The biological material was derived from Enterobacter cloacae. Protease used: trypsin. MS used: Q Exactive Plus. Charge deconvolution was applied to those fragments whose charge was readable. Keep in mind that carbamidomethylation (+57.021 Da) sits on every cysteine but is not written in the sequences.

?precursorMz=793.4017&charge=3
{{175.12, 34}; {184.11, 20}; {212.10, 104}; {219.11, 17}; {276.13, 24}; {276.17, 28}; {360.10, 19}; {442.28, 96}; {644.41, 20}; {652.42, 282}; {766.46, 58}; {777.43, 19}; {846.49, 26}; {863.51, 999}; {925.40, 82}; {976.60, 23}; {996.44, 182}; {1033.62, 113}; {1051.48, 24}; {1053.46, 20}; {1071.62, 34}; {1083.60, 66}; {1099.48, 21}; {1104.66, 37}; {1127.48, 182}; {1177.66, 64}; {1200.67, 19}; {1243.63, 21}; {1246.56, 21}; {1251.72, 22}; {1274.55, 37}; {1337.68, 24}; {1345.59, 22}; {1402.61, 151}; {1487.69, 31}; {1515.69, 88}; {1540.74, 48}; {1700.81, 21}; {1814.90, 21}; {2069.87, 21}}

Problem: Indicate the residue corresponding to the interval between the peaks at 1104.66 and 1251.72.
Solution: That is a gap of 147.06, so it matches phenylalanine (F) (residue mass 147.07).

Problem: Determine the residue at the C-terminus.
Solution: Arginine (R).

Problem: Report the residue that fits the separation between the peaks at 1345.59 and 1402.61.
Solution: Taking the difference yields 57.02, in agreement with glycine (G), residue mass 57.02.

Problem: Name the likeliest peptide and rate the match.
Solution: ASSIEHDGQAMFAGLPNPLPVAR 0.99

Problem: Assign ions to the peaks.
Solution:
175.12,y1
184.11,int(PN-CO)
212.10,int(PN)
219.11,int(FA)
276.13,int(FAG)
442.28,y4
652.42,y6
766.46,y7
846.49,y8-NH3
863.51,y8
925.40,b9
976.60,y9
996.44,b10
1033.62,y10
1099.48,a11
1104.66,y11
1127.48,b11
1246.56,a12
1251.72,y12
1274.55,b12
1345.59,b13
1402.61,b14
1487.69,a15
1515.69,b15

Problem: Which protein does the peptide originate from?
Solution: Anthranilate phosphoribosyltransferase (trpD, A0A3R8Z0A7), residues 109 to 131.